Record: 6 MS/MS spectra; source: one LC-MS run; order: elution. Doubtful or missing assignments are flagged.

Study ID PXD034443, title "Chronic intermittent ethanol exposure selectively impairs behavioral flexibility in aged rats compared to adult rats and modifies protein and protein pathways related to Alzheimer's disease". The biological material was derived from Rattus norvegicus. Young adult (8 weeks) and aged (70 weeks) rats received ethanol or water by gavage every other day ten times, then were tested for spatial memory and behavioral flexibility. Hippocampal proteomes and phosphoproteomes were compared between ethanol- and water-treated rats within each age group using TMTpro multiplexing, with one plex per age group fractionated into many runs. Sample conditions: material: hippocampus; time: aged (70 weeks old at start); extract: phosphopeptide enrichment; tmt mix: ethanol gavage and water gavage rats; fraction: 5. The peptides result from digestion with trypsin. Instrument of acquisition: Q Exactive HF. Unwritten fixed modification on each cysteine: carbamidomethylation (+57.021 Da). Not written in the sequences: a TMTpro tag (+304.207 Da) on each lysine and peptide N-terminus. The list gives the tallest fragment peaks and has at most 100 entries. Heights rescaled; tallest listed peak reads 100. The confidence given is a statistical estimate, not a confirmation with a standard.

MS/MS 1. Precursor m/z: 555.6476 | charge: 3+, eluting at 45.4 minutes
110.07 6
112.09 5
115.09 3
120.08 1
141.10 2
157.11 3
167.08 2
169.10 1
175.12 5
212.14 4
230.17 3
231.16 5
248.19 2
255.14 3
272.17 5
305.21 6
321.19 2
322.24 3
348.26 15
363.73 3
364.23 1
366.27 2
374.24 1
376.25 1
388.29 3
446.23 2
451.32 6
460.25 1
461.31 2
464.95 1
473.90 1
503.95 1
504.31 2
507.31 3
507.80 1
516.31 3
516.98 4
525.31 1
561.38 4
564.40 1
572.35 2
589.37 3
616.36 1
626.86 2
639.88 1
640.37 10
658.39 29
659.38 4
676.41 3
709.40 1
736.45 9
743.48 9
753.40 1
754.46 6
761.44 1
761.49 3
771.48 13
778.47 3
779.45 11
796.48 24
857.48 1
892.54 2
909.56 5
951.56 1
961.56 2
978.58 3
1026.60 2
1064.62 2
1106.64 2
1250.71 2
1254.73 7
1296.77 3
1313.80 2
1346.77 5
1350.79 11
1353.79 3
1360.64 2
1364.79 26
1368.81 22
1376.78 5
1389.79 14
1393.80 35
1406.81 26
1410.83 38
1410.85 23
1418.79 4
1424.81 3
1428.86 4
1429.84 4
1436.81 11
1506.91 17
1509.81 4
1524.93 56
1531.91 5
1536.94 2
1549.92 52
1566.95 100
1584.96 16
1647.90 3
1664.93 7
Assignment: RQS[Phospho]LPASIRPR, probability 0.99
Monoisotopic mass: 1663.9208 Da
Backbone bonds with an ion: 6 of 10
Species: Rattus norvegicus
Order not shown by the fragments: P5-R9
Fragment matches: [(658.39, "b3-98"), (796.48, "y7"), (771.48, "b4-98"), (779.45, "y7-17"), (1664.93, "prec"), (305.21, "cleaved tag"), (175.12, "y1"), (231.16, "b1(2+)"), (909.56, "y8"), (272.17, "y2"), (112.09, "immonium R-17"), (561.38, "a2"), (589.37, "b2"), (157.11, "y1-18"), (255.14, "y2-17"), (978.58, "y9-98"), (778.47, "y7-18"), (892.54, "y8-17"), (1106.64, "y10-98"), (1026.60, "b7-98"), (461.31, "b1"), (572.35, "b2-17")]

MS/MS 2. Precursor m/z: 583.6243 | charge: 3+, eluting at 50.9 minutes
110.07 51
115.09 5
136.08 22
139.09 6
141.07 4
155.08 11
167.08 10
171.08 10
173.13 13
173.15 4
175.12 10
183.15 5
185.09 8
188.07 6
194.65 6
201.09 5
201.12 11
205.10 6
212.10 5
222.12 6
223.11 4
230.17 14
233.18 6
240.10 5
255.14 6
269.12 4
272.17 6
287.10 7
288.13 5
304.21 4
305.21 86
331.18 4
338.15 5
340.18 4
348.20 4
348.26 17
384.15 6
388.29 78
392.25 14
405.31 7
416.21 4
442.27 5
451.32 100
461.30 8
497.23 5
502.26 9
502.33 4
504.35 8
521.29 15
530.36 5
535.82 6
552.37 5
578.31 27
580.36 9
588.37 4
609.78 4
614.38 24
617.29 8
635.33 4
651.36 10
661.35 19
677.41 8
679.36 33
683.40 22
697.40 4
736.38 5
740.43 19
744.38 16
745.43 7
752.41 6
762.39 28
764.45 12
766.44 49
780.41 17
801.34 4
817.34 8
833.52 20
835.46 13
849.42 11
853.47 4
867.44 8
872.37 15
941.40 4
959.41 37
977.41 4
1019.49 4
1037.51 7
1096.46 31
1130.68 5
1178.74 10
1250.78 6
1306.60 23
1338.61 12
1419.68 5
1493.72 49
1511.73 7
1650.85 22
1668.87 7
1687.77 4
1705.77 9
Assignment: SEGTTSTS[Phospho]YK, probability 0.90 or SEGTTST[Phospho]SYK, probability 0.05
Localization is not certain.
Monoisotopic mass: 1747.8527 Da
Backbone bonds with an ion: 8 of 9
Species: Rattus norvegicus
Order not shown by the fragments: T7-S8
Fragment matches (first sequence): [(451.32, "y1"), (305.21, "cleaved tag"), (679.36, "b4"), (762.39, "b5-18"), (578.31, "b3"), (614.38, "y2"), (136.08, "immonium Y"), (683.40, "y3-98"), (661.35, "b4-18"), (780.41, "b5"), (521.29, "b2"), (392.25, "b1"), (849.42, "b6-18"), (651.36, "a4"), (867.44, "b6"), (1037.51, "b8-98"), (752.41, "a5")]

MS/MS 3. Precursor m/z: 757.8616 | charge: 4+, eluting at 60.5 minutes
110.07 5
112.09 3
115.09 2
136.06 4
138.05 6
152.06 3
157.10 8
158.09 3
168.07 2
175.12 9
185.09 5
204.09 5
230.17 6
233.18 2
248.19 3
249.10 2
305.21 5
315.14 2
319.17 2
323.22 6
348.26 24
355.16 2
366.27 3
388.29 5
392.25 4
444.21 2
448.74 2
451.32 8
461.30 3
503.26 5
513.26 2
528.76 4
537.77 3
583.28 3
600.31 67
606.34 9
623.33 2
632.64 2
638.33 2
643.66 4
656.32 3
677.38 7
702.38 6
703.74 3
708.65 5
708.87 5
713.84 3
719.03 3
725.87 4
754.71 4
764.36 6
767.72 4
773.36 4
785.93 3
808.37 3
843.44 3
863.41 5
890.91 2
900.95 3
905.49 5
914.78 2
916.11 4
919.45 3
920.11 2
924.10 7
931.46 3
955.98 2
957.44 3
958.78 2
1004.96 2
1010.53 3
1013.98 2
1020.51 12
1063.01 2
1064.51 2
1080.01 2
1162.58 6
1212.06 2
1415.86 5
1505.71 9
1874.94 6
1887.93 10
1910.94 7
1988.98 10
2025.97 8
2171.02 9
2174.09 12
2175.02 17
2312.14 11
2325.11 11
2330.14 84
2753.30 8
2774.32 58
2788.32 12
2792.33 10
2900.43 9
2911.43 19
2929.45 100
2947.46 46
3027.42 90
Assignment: SVDALDDINRPGSTESGRSS[Phospho]PPSSGR, probability 0.55 or SVDALDDINRPGSTESGRS[Phospho]SPPSSGR, probability 0.15 or SVDALDDINRPGSTES[Phospho]GRSSPPSSGR, probability 0.15 or anything else, probability 0.15
Localization is not certain.
Species: Rattus norvegicus
Fragment matches (first sequence): [(600.31, "y6"), (1020.51, "b7"), (2325.11, "y23-98"), (175.12, "y1"), (606.34, "b3"), (2025.97, "y20-98"), (677.38, "b4"), (1910.94, "y19-98"), (702.38, "b10(2+)"), (1874.94, "b15"), (764.36, "y16-98(2+)"), (905.49, "b6"), (708.65, "y20(3+)"), (305.21, "cleaved tag"), (503.26, "y5"), (392.25, "b1"), (528.76, "y11-98(2+)"), (754.71, "b19(3+)"), (583.28, "y6-17"), (112.09, "immonium R-17"), (158.09, "y1-17"), (808.37, "y23(3+)"), (955.98, "y19-98(2+)"), (1212.06, "y23(2+)"), (1004.96, "y19(2+)"), (319.17, "y3")]

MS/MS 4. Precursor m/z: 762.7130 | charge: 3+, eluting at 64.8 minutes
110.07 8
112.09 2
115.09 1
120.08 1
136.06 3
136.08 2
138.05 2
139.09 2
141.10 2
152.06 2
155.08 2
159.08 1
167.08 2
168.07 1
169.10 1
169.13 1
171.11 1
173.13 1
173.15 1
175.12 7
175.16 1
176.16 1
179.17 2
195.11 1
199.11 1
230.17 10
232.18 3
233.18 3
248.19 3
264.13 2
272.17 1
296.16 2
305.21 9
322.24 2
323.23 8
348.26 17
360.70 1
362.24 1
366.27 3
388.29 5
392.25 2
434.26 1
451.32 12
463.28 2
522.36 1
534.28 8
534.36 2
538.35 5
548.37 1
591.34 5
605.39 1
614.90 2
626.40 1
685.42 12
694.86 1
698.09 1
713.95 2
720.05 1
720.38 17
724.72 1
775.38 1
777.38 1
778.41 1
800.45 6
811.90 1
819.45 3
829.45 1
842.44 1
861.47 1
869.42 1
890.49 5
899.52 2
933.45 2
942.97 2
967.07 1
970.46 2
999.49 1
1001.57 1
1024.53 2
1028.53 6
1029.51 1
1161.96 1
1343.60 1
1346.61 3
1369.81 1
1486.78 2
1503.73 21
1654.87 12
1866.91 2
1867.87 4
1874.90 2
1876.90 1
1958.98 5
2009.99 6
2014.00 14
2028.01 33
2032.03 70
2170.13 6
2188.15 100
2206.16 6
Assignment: NDVSRENS[Phospho]TVDFSK, probability 0.65 or NDVSRENST[Phospho]VDFSK, probability 0.30
Localization is not certain.
Species: Rattus norvegicus
Fragment matches (first sequence): [(1503.73, "b11-98"), (720.38, "b4"), (451.32, "y1"), (1654.87, "y12-98"), (685.42, "y3"), (305.21, "cleaved tag"), (534.28, "b2"), (800.45, "y4"), (538.35, "y2"), (1867.87, "y13"), (112.09, "immonium R-17"), (899.52, "y5"), (694.86, "b10-98(2+)"), (778.41, "y11-98(2+)"), (869.42, "b13-98(2+)"), (120.08, "immonium F")]

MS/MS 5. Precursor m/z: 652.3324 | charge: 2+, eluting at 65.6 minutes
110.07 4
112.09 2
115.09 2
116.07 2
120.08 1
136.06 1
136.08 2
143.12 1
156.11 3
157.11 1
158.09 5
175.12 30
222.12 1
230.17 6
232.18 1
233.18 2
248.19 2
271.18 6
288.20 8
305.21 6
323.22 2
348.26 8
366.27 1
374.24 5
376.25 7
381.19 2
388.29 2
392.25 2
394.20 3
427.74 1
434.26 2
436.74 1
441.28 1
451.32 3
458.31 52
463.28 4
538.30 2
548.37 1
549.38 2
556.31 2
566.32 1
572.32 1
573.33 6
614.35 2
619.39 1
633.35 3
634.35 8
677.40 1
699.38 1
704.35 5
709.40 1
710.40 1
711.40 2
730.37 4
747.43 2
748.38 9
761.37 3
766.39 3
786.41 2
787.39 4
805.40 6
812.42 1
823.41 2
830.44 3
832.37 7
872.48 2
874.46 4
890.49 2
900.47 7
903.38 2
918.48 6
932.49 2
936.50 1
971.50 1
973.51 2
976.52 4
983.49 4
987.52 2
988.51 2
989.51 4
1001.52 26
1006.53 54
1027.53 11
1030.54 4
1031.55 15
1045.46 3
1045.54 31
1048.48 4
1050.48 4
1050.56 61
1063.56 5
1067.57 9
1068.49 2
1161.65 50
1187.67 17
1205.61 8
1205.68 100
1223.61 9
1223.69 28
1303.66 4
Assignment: ASTS[Phospho]DGILR, probability 0.50 or AST[Phospho]SDGILR, probability 0.45
Localization is not certain.
Species: Rattus norvegicus
Fragment matches (first sequence): [(458.31, "y4"), (175.12, "y1"), (748.38, "b5-98"), (288.20, "y2"), (348.26, "a1"), (376.25, "b1"), (271.18, "y2-17"), (918.48, "b7-98"), (573.33, "y5"), (805.40, "b6-98"), (305.21, "cleaved tag"), (158.09, "y1-17"), (1303.66, "prec"), (463.28, "b2"), (830.44, "y8-98"), (633.35, "b4-98"), (112.09, "immonium R-17"), (903.38, "b6"), (556.31, "y5-17"), (157.11, "y1-18"), (441.28, "y4-17")]

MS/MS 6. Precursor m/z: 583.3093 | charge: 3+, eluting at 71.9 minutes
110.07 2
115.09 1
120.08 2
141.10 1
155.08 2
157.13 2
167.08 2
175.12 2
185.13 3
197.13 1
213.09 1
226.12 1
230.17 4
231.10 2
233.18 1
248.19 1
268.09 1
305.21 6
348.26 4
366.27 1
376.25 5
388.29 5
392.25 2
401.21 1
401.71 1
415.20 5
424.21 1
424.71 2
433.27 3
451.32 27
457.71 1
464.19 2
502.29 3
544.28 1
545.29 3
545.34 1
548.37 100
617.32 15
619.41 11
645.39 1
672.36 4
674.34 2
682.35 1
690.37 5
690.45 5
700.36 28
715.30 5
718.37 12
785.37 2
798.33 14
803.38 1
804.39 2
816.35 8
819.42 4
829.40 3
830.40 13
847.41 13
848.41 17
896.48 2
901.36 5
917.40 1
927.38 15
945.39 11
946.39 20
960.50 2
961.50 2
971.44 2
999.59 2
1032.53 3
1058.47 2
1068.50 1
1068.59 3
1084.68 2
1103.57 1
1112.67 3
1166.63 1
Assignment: AGS[Phospho]DTELAAPK, probability 0.99
Monoisotopic mass: 1746.9050 Da
Backbone bonds with an ion: 9 of 10
Species: Rattus norvegicus
Order not shown by the fragments: S3-D4
Fragment matches: [(548.37, "y2"), (451.32, "y1"), (927.38, "b6-18"), (617.32, "b4-98"), (798.33, "b5-18"), (847.41, "b6-98"), (718.37, "b5-98"), (945.39, "b6"), (619.41, "y3"), (816.35, "b5"), (305.21, "cleaved tag"), (376.25, "b1"), (715.30, "b4"), (690.45, "y4"), (348.26, "a1"), (185.13, "internal LA"), (433.27, "b2"), (502.29, "b3-98"), (960.50, "b7-98"), (1058.47, "b7"), (157.13, "internal LA-28"), (231.10, "internal TE"), (213.09, "internal TE-18"), (917.40, "a6")]